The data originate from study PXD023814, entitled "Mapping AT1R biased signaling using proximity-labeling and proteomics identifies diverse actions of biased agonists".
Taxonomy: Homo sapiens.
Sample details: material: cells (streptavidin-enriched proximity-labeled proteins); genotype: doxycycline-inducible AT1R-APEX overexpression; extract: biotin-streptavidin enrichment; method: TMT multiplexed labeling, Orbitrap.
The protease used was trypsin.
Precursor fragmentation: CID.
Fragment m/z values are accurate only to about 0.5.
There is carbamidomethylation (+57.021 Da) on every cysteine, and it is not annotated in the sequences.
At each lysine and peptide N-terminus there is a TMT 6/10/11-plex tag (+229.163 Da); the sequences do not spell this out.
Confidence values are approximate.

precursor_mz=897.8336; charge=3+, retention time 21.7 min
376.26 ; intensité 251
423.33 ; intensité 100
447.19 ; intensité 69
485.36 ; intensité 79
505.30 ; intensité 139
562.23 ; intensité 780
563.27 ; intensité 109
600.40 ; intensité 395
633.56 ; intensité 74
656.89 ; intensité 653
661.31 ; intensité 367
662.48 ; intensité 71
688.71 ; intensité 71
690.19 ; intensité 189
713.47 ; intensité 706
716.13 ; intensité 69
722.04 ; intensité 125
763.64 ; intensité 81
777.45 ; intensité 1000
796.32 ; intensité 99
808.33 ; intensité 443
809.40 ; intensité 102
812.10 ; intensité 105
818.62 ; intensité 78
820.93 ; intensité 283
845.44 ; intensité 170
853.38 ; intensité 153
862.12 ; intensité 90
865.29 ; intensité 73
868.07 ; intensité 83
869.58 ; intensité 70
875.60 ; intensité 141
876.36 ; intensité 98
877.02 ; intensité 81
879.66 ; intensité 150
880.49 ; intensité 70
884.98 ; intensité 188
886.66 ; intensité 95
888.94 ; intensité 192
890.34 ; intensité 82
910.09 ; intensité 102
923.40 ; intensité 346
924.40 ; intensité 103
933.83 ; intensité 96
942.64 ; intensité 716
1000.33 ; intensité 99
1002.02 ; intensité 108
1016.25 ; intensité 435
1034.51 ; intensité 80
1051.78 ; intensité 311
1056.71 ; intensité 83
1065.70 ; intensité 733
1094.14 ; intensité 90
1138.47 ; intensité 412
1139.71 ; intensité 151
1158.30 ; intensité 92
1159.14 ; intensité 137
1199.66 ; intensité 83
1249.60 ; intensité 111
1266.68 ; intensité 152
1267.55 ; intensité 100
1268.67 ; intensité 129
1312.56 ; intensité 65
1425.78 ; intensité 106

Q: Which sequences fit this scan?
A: KEEPQELLQSQDFVGEK (99%)

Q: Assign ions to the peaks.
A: 777.45 b9++, 562.23 y3, 1065.70 b14++, 942.64 b12++ or b4, 713.47 b8++, 656.89 b7++, 808.33 y5, 1016.25 b13++, 1138.47 y8, 600.40 b6++, 661.31 y4, 923.40 y6, 1051.78 y7, 820.93 b10++, 376.26 y1, 690.19 y10++, 884.98 b11++, 845.44 b3, 1266.68 y9, 875.60 y13++, 505.30 y2, 1249.60 y9-NH3, 563.27 y3 isotope, 1425.78 b8, 924.40 y6 isotope, 809.40 y5 isotope, 423.33 b3++, 1267.55 y9 isotope, 1094.14 b15++, 1056.71 b14-H2O++, 1199.66 b6, 1034.51 y7-NH3, 633.56 y9++, 662.48 y4 isotope, 1312.56 b7

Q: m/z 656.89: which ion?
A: m/z: 656.89 | Ion: b7++ | Description: the first 7 residues (KEEPQEL), charge 2+

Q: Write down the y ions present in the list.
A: y1, y2, y3, y4, y5, y6, y7, y8, y9, y10 and y13.

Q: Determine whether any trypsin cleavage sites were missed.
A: 1, C-terminal to K1.